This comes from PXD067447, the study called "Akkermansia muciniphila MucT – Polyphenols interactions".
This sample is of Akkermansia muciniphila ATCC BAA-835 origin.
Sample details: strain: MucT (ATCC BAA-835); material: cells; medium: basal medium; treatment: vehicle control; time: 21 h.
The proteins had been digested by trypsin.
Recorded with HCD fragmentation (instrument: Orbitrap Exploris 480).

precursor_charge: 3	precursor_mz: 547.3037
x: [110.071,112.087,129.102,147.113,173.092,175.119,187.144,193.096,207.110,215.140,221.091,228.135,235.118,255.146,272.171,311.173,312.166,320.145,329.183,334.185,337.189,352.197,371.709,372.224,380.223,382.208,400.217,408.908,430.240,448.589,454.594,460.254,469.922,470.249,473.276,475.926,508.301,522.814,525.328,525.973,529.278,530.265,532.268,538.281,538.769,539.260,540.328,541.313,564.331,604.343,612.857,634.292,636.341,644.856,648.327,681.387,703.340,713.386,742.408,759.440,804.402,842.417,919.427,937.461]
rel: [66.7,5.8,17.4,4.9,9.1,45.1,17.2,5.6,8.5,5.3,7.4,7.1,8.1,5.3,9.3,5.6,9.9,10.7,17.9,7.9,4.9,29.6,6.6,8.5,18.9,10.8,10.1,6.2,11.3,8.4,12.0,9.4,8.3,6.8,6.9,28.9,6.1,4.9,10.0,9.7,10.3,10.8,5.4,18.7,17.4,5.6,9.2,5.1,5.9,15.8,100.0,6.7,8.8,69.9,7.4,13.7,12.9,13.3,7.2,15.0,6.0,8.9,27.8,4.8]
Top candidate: TLHPM[+15.9949]VHGGLLHRR - probable
Backbone bonds with an ion: 5 of 13
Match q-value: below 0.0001
Protein match: Bifunctional purine biosynthesis protein PurH (purH, B2URE6)
Residues: 66-79
Neutral mass: 1638.889 Da
Residues the ladder does not order: T1-L2, P4-M5, H7-R13
Interpreted peaks: 110.071 [H immonium], 112.087 [R-NH3 immonium], 175.119 [y1], 187.144 [a2], 215.140 [b2], 228.135 [int(GGL)], 334.185 [b3-H2O], 352.197 [b3], 430.240 [y11^3], 473.276 [y8^2], 475.926 [y12^3], 522.814 [y9^2], 525.973 [p-CH4SO^3], 564.331 [y4-NH3], 612.857 [y11-CH4SO^2], 636.341 [y11-NH3^2], 644.856 [y11^2], 681.387 [y12-CH4SO^2], 713.386 [y12^2]
Looks chimeric with: SFRNEGIDR/2 at m/z 547.27, with 460.254 [y4], 634.292 [b5], 703.340 [y6], 804.402 [b7], 919.427 [b8]